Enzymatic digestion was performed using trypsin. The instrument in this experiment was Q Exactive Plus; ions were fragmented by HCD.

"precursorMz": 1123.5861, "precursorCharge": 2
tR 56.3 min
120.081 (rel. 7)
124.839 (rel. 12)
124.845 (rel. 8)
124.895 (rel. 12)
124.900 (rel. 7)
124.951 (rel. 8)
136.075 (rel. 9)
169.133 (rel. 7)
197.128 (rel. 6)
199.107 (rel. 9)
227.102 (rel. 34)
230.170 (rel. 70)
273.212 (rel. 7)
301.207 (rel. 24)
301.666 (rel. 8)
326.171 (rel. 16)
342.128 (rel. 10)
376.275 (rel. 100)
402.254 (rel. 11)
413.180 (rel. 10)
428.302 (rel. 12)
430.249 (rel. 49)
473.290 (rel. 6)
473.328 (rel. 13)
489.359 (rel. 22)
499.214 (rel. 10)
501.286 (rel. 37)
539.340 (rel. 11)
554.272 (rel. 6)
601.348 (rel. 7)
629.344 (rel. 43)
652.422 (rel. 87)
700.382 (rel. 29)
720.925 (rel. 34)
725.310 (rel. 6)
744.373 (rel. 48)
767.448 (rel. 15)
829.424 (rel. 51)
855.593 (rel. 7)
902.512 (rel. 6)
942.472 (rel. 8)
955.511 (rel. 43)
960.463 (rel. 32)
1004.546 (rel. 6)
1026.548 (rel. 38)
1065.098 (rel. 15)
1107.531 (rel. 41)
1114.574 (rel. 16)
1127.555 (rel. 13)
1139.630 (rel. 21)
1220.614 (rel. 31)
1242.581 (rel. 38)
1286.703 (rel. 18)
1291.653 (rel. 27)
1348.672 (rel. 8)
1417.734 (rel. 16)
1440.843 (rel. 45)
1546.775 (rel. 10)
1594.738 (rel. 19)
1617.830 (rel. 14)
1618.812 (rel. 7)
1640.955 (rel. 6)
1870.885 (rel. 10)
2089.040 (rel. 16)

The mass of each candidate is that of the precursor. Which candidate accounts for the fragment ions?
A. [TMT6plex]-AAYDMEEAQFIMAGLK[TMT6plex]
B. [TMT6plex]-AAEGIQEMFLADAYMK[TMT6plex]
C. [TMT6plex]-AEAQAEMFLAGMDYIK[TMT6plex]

C

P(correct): 0.99
What each peak is: 376.28 (y1) | 652.42 (y3) | 230.17 (cleaved tag) | 829.42 (b6) | 430.25 (b2) | 629.34 (b4) | 955.51 (y6) | 1107.53 (b8) | 1026.55 (y7) | 501.29 (b3) | 960.46 (b7) | 1220.61 (b9) | 700.38 (b5) | 1291.65 (b10) | 301.21 (b1) | 489.36 (y2) | 1139.63 (y8) | 1594.74 (b13) | 1286.70 (y9) | 1114.57 (p-H2O^2) | 1417.73 (y10) | 767.45 (y4) | 1617.83 (y12) | 402.25 (a2) | 1546.78 (y11) | 1870.89 (b15) | 136.08 (imm. Y) | 1348.67 (b11) | 120.08 (imm. F) | 601.35 (a4) | 273.21 (a1) | 473.29 (a3)